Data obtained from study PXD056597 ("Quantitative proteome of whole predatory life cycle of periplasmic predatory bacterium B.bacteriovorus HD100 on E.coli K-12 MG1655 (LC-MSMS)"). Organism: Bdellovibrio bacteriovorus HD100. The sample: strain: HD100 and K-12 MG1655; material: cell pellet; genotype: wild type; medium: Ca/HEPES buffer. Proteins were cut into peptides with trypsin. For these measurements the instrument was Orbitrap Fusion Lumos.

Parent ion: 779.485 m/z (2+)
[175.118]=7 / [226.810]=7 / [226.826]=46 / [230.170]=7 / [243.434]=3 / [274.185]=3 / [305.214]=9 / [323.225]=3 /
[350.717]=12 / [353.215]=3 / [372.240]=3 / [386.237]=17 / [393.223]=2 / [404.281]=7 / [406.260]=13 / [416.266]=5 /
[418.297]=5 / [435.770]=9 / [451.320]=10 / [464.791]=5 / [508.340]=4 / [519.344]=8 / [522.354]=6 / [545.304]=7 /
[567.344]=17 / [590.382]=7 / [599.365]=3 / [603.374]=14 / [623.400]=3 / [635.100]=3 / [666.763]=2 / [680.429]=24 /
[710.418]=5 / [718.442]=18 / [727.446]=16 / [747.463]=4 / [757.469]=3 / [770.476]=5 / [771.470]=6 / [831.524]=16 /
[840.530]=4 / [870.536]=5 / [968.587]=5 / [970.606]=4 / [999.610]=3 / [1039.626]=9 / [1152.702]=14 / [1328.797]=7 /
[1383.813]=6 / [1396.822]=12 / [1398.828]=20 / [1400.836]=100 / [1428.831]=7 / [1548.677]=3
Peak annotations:
y1	175.118
y7	727.446
y8	840.530
y9	968.587
y10	1039.626
y11	1152.702
b1	406.260
b2	519.344
b3	590.382
b4	718.442
b5	831.524
b7	999.610
y7-17	710.418
precursor-18^2+	770.476
PALA internal	353.215
tag ion	305.214
Peptide: (tmtpro)-TLAQLPALAVTR
Est. probability: 99%
Theoretical neutral mass: 1556.9575 Da
Intensity explained: 26%
Cleavages seen: 7 of 11
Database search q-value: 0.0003
Taxon: Bdellovibrio bacteriovorus